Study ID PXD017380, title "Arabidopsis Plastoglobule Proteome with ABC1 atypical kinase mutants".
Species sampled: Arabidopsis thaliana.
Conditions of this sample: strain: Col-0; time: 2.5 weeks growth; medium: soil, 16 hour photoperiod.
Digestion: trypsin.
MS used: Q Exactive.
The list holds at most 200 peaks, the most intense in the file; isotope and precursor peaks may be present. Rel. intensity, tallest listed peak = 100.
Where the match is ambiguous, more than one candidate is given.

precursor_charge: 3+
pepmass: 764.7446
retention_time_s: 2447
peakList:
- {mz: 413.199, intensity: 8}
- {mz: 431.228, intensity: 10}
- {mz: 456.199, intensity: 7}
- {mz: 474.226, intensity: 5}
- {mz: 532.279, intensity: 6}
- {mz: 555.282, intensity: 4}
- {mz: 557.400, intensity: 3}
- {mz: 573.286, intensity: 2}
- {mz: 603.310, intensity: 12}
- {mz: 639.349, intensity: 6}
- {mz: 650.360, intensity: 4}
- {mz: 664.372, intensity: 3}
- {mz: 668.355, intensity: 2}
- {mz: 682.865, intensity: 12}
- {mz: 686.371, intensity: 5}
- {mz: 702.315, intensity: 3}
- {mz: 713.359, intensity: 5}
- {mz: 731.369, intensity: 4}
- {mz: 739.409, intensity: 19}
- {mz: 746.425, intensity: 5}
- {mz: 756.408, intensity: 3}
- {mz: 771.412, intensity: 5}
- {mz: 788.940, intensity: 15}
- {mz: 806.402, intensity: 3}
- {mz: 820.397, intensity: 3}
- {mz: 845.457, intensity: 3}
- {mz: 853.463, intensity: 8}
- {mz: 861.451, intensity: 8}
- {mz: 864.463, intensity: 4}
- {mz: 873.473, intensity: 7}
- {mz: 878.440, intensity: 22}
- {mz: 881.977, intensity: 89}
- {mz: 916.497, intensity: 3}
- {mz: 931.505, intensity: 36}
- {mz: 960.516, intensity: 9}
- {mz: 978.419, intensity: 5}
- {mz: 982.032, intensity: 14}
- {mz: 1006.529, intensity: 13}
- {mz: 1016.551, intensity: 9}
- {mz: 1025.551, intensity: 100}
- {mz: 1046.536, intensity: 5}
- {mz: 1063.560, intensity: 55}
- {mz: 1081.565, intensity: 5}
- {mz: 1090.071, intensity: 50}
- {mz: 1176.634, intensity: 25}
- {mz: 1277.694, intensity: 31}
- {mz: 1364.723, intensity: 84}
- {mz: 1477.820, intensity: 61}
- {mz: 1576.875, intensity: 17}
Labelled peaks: b4-H2O 413.199, y4 532.279, y5 603.310, y11 2+ 639.349, y12 2+ 682.865, y6-H2O 713.359, y6 731.369, y13 2+ 739.409, y14 2+ 788.940, b16 2+ 845.457, y15 2+ 853.463, y16-NH3 2+ 873.473, y7 878.440, y16 2+ 881.977, y17 2+ 931.505, y18 2+ 982.032, y8 1006.529, y19-H2O 2+ 1016.551, y19 2+ 1025.551, y9-NH3 1046.536, y9 1063.560, y20-NH3 2+ 1081.565, y20 2+ 1090.071, y10 1176.634, y11 1277.694, y12 1364.723, y13 1477.820, y14 1576.875
Putative peptide: IESTVGEVLSTIGKFQAEQQK
Reliability: 99%
PTMs: none; Formula: C100H166N26O35; Error: +4.8 ppm; Order not fixed by the main ion series: E18-K21